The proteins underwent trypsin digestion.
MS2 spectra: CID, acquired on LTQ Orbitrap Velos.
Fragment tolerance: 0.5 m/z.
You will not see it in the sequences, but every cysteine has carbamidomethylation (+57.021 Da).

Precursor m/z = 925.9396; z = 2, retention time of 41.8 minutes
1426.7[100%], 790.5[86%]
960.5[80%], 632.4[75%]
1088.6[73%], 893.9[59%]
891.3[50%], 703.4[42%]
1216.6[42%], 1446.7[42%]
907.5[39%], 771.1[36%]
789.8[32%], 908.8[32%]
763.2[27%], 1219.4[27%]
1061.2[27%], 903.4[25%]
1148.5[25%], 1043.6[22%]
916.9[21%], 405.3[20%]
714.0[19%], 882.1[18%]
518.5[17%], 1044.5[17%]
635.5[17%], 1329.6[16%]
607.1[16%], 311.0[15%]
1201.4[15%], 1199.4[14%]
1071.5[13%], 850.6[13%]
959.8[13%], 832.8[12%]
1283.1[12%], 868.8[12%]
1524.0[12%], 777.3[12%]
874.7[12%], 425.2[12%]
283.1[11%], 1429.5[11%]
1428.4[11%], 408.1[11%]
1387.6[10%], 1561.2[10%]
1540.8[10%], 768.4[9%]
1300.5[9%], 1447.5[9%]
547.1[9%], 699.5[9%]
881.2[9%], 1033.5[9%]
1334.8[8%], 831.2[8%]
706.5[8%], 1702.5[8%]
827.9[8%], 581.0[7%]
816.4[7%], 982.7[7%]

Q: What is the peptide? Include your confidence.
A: M(ox)YNPLQQGLSANIDDR, confident

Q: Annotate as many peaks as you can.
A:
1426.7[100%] [y13], 790.5[86%] [y7]
960.5[80%] [y9], 632.4[75%] [y5]
1088.6[73%] [y10], 893.9[59%] [?]
891.3[50%] [b7], 703.4[42%] [y6]
1216.6[42%] [y11], 1446.7[42%] [b13]
907.5[39%] [?], 771.1[36%] [y14^2]
789.8[32%] [?], 908.8[32%] [?]
763.2[27%] [b6], 1219.4[27%] [b11]
1061.2[27%] [?], 903.4[25%] [y8]
1148.5[25%] [b10], 1043.6[22%] [b9-H2O]
916.9[21%] [p-H2O^2], 405.3[20%] [y3]
714.0[19%] [y13^2], 882.1[18%] [?]
518.5[17%] [?], 1044.5[17%] [?]
635.5[17%] [b5], 1329.6[16%] [y12]
607.1[16%] [?], 311.0[15%] [b2]
1201.4[15%] [b11-H2O], 1199.4[14%] [?]
1071.5[13%] [y10-NH3], 850.6[13%] [?]
959.8[13%] [?], 832.8[12%] [?]
1283.1[12%] [?], 868.8[12%] [?]
1524.0[12%] [?], 777.3[12%] [?]
874.7[12%] [?], 425.2[12%] [b3]
283.1[11%] [a2], 1429.5[11%] [?]
1428.4[11%] [?], 408.1[11%] [b3-NH3]
1387.6[10%] [?], 1561.2[10%] [?]
1540.8[10%] [y14], 768.4[9%] [?]
1300.5[9%] [?], 1447.5[9%] [?]
547.1[9%] [?], 699.5[9%] [?]
881.2[9%] [?], 1033.5[9%] [a9]
1334.8[8%] [?], 831.2[8%] [?]
706.5[8%] [?], 1702.5[8%] [?]
827.9[8%] [?], 581.0[7%] [?]
816.4[7%] [?], 982.7[7%] [?]

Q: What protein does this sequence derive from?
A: beta-glucosidase (BN1708_005852, A0A0G4MEI7), residues 219 to 234; the same sequence is also encoded elsewhere (other genes: 1).

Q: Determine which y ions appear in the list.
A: y3, y5, y6, y7, y8, y9, y10, y11, y12, y13 and y14.

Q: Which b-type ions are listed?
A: b2, b3, b5, b6, b7, b10, b11 and b13.